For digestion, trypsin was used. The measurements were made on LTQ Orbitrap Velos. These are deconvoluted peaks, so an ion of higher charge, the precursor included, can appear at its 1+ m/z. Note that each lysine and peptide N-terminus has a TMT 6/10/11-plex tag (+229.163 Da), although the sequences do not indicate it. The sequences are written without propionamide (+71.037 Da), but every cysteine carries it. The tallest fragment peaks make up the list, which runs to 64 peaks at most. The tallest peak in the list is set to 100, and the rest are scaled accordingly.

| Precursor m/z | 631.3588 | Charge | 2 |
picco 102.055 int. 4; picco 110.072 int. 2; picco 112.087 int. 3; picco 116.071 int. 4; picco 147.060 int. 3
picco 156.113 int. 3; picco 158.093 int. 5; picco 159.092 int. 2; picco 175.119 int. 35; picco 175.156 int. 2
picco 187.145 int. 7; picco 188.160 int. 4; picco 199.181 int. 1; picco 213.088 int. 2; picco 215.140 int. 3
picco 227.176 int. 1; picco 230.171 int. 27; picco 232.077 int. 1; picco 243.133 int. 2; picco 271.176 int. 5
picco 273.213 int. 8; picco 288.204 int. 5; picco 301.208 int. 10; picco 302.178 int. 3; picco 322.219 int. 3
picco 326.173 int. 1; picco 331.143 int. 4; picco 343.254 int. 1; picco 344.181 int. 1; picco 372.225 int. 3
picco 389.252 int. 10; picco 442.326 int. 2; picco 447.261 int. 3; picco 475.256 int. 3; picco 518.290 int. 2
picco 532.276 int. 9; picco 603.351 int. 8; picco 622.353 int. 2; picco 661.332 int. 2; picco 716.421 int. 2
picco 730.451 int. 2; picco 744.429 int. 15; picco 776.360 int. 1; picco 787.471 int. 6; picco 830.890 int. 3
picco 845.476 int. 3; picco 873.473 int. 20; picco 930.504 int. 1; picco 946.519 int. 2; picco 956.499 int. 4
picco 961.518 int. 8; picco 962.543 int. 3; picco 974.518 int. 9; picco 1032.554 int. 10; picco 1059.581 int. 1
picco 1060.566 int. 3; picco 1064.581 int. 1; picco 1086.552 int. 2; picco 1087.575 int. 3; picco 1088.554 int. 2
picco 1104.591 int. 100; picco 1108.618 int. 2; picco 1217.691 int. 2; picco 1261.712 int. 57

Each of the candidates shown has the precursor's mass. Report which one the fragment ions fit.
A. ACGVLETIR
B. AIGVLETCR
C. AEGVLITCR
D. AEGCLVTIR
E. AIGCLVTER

Selected: A, ACGVLETIR.

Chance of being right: 0.99
Peak labels:
1261.71,precursor
175.12,y1
230.17,tag ion
873.47,b6
744.43,b5
389.25,y3
301.21,b1
974.52,b7
532.28,b3
273.21,a1
961.52,y8
787.47,y7
158.09,y1-NH3
288.20,y2
271.18,y2-NH3
331.14,int CGV
102.06,E immonium
475.26,b2
447.26,a2
112.09,R-NH3 immonium
372.23,y3-NH3
845.48,a6
730.45,y6
518.29,y4
946.52,a7
622.35,precursor-H2O++
344.18,int LET
326.17,int LET-H2O